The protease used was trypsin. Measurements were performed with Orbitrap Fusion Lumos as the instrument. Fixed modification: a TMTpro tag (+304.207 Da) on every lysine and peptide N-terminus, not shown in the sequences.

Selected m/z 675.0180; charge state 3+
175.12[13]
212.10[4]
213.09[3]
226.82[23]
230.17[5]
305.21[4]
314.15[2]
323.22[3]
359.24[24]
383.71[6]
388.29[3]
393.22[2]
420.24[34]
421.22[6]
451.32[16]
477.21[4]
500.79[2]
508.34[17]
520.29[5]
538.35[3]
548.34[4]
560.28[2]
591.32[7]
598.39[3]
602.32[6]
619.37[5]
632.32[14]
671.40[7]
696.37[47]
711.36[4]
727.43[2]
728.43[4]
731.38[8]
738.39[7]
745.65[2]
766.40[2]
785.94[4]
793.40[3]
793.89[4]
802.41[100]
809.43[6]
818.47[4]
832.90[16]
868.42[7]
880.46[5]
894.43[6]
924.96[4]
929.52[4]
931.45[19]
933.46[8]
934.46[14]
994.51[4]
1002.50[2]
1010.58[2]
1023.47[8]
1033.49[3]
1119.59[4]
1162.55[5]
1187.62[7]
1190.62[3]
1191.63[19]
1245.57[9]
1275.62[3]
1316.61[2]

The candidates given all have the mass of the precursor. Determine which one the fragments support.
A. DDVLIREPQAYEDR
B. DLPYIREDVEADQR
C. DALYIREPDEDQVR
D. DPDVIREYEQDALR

DPDVIREYEQDALR, candidate D. Matching b and y ions: 4 for A, 4 for B, 4 for C and 15 for D.

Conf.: firm
Annotation:
175.12,y1 +R
359.24,y3 +AL
602.32,y5 +QD
894.43,y7 +YE
1023.47,y8 +E
696.37,y11^2 +VIR
802.41,y13^2 +PD
420.24,b1 +D
632.32,b3 +PD
731.38,b4 +V
500.79,b6^2 +IR
711.36,b9^2 +EYE
832.90,b11^2 +QD
868.42,b12^2 +A
924.96,b13^2 +L
1162.55,y9-NH3
1275.62,y10-NH3
793.40,y13-H2O^2
793.89,y13-NH3^2
213.09,PD internal
305.21,tag ion